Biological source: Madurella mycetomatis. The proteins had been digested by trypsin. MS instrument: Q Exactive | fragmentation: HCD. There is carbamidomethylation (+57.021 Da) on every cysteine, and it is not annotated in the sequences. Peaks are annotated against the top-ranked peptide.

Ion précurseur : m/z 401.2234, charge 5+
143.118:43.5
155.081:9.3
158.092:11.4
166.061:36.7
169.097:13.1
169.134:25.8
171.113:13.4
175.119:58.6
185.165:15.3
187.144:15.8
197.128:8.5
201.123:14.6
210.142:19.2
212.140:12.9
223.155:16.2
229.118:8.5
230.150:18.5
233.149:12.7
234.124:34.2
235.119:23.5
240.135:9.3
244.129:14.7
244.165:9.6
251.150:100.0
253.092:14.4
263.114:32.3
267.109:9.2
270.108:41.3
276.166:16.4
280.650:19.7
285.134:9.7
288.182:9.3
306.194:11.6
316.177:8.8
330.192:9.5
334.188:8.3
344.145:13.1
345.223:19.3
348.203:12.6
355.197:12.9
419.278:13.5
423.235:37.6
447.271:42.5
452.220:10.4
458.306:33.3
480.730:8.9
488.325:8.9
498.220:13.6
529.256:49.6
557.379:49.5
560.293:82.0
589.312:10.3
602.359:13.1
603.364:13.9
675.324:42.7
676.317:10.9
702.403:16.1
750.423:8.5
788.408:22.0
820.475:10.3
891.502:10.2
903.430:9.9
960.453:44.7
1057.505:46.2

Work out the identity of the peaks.
m/z 143.118: internal GL-CO
m/z 155.081: internal PG
m/z 158.092: y1-NH3
m/z 169.134: internal PV-CO
m/z 171.113: internal GL
m/z 175.119: y1
m/z 197.128: internal PV
m/z 201.123: internal DI-CO
m/z 212.140: internal TK-H2O
m/z 223.155: a2
m/z 229.118: internal DI
m/z 230.150: internal TK
m/z 235.119: internal HP
m/z 251.150: b2
m/z 253.092: internal DH
m/z 270.108: internal PGD
m/z 276.166: y2
m/z 280.650: y4 2+
m/z 285.134: internal HF
m/z 330.192: b3-H2O
m/z 334.188: internal HPV
m/z 344.145: internal DID
m/z 348.203: b3
m/z 419.278: a4
m/z 423.235: y3
m/z 447.271: b4
m/z 452.220: y7 2+
m/z 480.730: y8 2+
m/z 498.220: internal PGDID
m/z 529.256: y9 2+
m/z 560.293: y4
m/z 603.364: b6
m/z 675.324: y5
m/z 788.408: y6
m/z 903.430: y7
m/z 960.453: y8
m/z 1057.505: y9

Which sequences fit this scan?
IHPVVGLTKPGDIDHFTR 99%

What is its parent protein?
Sulfate adenylyltransferase (MET3, A0A175WGJ7), residues 223 to 240.

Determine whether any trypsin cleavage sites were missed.
It has none.

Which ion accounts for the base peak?
m/z 251.150 = b2; the first 2 residues (IH), charge 1+.